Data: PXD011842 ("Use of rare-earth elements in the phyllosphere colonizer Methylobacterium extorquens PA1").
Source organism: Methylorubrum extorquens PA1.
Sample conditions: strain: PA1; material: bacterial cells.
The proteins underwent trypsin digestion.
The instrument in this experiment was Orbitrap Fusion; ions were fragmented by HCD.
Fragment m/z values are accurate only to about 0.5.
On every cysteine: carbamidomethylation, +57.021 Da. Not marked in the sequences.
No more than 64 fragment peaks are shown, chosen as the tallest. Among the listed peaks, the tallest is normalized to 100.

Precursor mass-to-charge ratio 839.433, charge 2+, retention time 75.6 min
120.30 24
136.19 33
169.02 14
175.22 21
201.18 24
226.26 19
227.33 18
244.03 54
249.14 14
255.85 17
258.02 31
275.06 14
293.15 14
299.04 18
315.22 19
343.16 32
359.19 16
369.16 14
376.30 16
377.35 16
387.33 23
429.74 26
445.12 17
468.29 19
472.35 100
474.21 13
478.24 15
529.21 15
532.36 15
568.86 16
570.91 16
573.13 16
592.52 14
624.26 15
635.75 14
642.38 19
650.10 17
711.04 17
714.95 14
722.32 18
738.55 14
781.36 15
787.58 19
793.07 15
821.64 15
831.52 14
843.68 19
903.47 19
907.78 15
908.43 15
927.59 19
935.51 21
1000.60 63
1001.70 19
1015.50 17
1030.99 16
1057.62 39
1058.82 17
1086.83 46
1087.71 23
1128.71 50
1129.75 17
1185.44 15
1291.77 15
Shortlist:
- EGSLYAGPNGFIPLSR (confidence 90%)
Formula: C76H116N20O23
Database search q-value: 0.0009
Source protein: TonB-dependent siderophore receptor (KEC54_03670, A0AAX3WH88)
Location: 285-300
Observed mass: 1676.851 Da
Stretches of unproven order: E1-L4, N9-I12, P13-S15
Ions assigned:
y1 175.22
y4 472.35
y8 903.47
y9 1000.60
y10 1057.62
y11 1128.71
y12 1291.77
b4 387.33
b2-H2O 169.02
b4-H2O 369.16
b5-H2O 532.36
a4 359.19
imm(Y) 136.19
y9 13C 1001.70
y10 13C 1058.82
y11 13C 1129.75